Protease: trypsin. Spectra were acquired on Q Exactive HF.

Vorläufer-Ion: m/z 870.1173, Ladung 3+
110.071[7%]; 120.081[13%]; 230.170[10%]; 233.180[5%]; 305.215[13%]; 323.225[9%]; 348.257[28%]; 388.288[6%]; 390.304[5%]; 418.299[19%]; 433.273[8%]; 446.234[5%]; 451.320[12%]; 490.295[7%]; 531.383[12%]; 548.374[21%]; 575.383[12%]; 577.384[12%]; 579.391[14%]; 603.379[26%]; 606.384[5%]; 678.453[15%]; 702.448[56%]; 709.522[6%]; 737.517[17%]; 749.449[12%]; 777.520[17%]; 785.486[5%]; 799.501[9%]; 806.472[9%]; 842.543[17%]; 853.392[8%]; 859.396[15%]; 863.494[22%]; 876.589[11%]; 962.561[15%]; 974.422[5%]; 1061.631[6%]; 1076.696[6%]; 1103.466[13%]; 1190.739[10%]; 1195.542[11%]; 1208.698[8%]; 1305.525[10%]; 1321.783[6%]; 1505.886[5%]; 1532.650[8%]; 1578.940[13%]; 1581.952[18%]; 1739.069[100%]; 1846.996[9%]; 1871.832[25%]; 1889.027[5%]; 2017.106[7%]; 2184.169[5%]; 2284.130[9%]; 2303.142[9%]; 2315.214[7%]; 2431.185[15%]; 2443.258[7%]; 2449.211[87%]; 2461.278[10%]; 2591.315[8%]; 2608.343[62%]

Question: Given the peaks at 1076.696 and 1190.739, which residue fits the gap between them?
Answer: Peak-to-peak difference 114.043; matches asparagine (N), residue mass 114.043.

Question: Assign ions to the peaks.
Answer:
* 859.40 = y6
* 974.42 = y7
* 1103.47 = y8
* 1305.53 = y10
* 1532.65 = y12
* 1871.83 = y15
* 737.52 = b1
* 1076.70 = b4
* 1190.74 = b5
* 1505.89 = b8
* 2184.17 = b13
* 2315.21 = b14
* 2443.26 = b15
* 1889.03 = b11-NH3
* 709.52 = a1
* 2608.34 = p
* 120.08 = F immonium
* 305.22 = cleaved tag

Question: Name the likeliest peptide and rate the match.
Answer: (tmtpro)-K(tmtpro)PLENLSDEDRFMMQF
How sure: high
Alternative assignments: none in contention

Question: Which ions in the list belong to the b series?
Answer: b1, b4, b5, b8, b13, b14 and b15.

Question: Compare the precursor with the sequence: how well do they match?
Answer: Referenced to the computed m/z of 870.1180, the error is -0.8 ppm.

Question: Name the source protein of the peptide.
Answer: Formin-like 2 (Fmnl2, A0ABK0LBX3), residues 763 to 778; number of other genes with the same peptide: 1.

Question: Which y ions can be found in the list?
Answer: y6, y7, y8, y10, y12 and y15.